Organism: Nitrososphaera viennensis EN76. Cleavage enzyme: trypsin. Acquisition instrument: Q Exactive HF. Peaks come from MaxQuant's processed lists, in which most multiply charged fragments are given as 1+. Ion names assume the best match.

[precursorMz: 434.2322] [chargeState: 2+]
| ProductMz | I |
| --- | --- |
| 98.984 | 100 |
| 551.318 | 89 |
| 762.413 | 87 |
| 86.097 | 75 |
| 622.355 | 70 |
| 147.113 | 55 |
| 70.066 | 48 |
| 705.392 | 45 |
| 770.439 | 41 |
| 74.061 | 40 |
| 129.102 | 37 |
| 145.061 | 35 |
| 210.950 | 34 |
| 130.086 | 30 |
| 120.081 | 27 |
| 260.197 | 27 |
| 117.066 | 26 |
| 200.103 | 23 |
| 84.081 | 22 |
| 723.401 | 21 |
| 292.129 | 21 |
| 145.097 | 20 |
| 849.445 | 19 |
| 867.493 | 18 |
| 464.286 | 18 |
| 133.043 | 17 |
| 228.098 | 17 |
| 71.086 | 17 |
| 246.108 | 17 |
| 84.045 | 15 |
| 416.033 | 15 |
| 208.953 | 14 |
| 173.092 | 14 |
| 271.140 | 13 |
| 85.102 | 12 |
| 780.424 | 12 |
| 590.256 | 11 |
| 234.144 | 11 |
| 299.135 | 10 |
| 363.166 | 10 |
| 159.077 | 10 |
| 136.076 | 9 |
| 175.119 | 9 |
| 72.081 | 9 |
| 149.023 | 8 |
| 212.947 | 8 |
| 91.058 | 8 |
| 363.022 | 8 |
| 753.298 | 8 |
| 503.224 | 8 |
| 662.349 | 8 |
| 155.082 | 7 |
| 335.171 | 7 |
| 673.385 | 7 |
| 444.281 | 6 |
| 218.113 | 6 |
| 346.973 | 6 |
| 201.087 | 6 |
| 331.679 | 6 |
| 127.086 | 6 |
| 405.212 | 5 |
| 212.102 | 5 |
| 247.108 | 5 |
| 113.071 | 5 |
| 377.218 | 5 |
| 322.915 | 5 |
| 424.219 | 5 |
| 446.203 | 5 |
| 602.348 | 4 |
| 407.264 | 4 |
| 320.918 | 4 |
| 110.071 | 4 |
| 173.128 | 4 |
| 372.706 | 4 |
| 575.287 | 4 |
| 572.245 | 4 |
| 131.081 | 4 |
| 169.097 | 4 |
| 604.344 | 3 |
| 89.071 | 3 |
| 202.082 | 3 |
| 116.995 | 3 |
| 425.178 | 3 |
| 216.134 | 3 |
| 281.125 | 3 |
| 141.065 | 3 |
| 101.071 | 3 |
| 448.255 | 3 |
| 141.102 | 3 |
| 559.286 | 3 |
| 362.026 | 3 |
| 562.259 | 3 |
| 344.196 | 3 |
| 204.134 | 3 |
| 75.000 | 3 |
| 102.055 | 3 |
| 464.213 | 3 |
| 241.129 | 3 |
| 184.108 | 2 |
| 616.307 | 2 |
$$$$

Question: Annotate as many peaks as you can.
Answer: y5 = 551.32; y8-H2O = 762.41; Imm-L/I = 86.10; y6 = 622.36; y1 = 147.11; y7-H2O = 705.39; Imm-T = 74.06; y1-H2O = 129.10; b2 = 145.06; y1-NH3 = 130.09; Imm-F = 120.08; y2 = 260.20; a2 = 117.07; Imm-K-NH3 = 84.08; y7 = 723.40; internal SGF = 292.13; internal TA-CO = 145.10; y4 = 464.29; b3-H2O = 228.10; b3 = 246.11; internal TA = 173.09; y8 = 780.42; b7-H2O = 590.26; b4-H2O = 299.14; internal ASGF = 363.17; internal GT = 159.08; internal TA-H2O = 155.08; a3 = 218.11; internal SGFI = 405.21; y3 = 407.26; internal GT-CO = 131.08; y6-H2O = 604.34; internal GT-H2O = 141.07

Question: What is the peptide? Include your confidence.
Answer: SGTASGFIK
Confidence in the match: 99%